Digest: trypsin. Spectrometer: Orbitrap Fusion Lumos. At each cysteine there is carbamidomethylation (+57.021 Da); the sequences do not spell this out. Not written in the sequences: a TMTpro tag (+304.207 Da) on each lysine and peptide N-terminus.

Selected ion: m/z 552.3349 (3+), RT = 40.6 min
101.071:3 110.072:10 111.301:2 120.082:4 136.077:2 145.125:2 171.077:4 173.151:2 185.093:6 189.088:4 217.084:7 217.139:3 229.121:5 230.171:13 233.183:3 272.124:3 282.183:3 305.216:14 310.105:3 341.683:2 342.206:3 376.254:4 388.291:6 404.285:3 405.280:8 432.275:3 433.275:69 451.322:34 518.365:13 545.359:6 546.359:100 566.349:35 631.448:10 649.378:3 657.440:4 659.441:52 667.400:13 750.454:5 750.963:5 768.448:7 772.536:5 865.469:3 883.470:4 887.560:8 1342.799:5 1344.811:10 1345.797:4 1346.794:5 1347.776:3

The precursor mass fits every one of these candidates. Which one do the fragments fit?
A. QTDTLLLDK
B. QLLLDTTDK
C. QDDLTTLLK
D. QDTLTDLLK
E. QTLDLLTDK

Answer B: QLLLDTTDK.

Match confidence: high
Assigned peaks: 101.071 -> imm(Q); 189.088 -> internal DT-CO; 217.084 -> internal DT; 229.121 -> internal LD; 305.216 -> intact tag; 342.206 -> internal LLD; 405.280 -> a1; 433.275 -> b1; 451.322 -> y1; 518.365 -> a2; 546.359 -> b2; 566.349 -> y2; 631.448 -> a3; 649.378 -> y3-H2O; 659.441 -> b3; 667.400 -> y3; 768.448 -> y4; 772.536 -> b4; 865.469 -> y5-H2O; 883.470 -> y5; 887.560 -> b5